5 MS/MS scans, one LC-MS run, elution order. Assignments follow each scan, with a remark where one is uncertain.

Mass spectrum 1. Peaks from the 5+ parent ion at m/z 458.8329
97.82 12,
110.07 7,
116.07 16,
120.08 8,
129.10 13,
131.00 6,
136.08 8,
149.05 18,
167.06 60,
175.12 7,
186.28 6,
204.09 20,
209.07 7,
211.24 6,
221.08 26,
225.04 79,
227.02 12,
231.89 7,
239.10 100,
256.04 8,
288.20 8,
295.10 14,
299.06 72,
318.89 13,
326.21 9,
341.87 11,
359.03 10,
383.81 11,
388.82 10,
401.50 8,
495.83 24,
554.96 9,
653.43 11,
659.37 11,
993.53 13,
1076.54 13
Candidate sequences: unknown

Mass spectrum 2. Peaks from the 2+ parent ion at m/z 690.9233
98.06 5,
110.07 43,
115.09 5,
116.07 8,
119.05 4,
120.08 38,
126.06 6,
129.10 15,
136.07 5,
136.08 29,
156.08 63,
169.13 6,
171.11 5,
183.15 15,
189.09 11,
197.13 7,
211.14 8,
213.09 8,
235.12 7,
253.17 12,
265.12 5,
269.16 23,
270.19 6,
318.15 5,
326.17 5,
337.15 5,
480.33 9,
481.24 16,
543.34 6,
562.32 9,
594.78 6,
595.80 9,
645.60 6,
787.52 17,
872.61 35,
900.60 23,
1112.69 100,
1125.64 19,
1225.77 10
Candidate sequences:
#1 LRPLPPILPDLH, 99%
Molecular formula: C66H109N17O15; Precursor error: +2.3 ppm; Matched intensity: 64%
Fragment ions:
110.07: imm(H)
156.08: y1
183.15: internal PL-CO
211.14: internal PL
213.09: internal PD
253.17: b2-NH3
269.16: y2
270.19: b2
326.17: internal LPD
480.33: b4
481.24: y4
787.52: b7
872.61: a8
900.60: b8
1112.69: b10
1225.77: b11

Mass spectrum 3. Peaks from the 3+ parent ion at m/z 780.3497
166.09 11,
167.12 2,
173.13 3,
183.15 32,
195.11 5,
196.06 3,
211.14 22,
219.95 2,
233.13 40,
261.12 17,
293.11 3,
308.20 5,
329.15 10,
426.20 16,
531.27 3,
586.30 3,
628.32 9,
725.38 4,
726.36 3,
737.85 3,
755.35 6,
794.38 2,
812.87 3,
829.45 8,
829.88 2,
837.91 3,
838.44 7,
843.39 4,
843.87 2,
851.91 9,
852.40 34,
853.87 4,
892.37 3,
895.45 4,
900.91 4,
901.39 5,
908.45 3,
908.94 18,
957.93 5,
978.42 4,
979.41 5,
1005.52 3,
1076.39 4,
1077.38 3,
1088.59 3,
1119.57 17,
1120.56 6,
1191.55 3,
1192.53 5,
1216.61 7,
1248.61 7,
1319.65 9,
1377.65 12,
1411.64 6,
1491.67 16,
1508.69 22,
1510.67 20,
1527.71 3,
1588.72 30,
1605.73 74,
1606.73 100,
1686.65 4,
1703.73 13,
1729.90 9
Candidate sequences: no reliable match

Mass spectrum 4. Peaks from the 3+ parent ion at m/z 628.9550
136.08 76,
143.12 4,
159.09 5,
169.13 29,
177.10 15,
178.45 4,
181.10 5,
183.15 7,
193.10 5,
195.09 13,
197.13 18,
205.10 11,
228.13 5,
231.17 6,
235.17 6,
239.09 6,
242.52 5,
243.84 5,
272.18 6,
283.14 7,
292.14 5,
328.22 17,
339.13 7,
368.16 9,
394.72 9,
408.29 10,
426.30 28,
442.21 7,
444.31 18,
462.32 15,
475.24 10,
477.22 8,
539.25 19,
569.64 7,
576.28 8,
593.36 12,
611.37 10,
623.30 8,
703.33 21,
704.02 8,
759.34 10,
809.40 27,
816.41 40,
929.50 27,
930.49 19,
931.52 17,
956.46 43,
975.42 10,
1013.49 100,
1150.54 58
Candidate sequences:
#1 FGYFGYHGFGGRPPYY, 90%
Molecular formula: C95H113N21O21; Precursor error: +0.6 ppm; Matched intensity: 46%
Fragment ions:
136.08: imm(Y)
177.10: a2
195.09: internal HG
205.10: b2
368.16: b3
539.25: y4
759.34: y13(2+)
809.40: y7
956.46: y8
1013.49: y9
1150.54: y10

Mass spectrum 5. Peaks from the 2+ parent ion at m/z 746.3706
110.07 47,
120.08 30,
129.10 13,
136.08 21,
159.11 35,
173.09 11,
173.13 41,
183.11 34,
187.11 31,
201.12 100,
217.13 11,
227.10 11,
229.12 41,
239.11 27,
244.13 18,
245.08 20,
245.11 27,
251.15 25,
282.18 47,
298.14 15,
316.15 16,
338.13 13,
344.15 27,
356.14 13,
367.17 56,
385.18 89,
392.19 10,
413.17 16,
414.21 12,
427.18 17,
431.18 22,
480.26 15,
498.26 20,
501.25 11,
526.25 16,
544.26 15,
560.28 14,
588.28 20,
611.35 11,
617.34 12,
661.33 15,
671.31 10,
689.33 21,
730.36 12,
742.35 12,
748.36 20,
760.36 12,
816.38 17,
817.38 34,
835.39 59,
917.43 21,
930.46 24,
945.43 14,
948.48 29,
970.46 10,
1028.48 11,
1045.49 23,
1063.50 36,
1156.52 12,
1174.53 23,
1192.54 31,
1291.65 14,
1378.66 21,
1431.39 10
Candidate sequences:
#1 ISVEDLSSYLHTAG, 99%
Molecular formula: C65H102N16O24; Precursor error: +0.9 ppm; Matched intensity: 74%
Fragment ions:
110.07: imm(H)
136.08: imm(Y)
159.11: internal SV-CO
173.09: internal TA
173.13: a2
183.11: b2-H2O
187.11: internal SV
201.12: b2
229.12: internal VE
239.11: internal HT
245.08: internal ED
251.15: internal LH
282.18: b3-H2O
298.14: internal SVE-H2O
316.15: internal SVE
338.13: internal SSY
344.15: internal VED
367.17: y4-H2O
385.18: y4
414.21: internal YLH
431.18: internal SVED
480.26: y5-H2O
498.26: y5
501.25: internal SYLH
526.25: b5-H2O
544.26: b5
661.33: y6
730.36: y7-H2O
748.36: y7
817.38: y8-H2O
835.39: y8
930.46: y9-H2O
948.48: y9
1045.49: y10-H2O
1063.50: y10
1174.53: y11-H2O
1192.54: y11
1378.66: y13

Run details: Sample origin: Homo sapiens. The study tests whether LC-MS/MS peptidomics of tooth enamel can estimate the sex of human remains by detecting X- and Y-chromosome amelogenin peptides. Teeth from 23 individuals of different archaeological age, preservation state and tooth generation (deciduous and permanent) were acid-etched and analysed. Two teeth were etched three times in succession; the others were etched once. Enamel etched with 1.5 M HCl (three 4-min or one 10-min incubation), dried, desalted on SDB-XC StageTips; nanoLC on 50 cm C18 column, Q Exactive Plus, data-dependent HCD MS/MS. Recorded for this sample: material: tooth enamel (archaeological remains). These are peptides measured without any protease digest.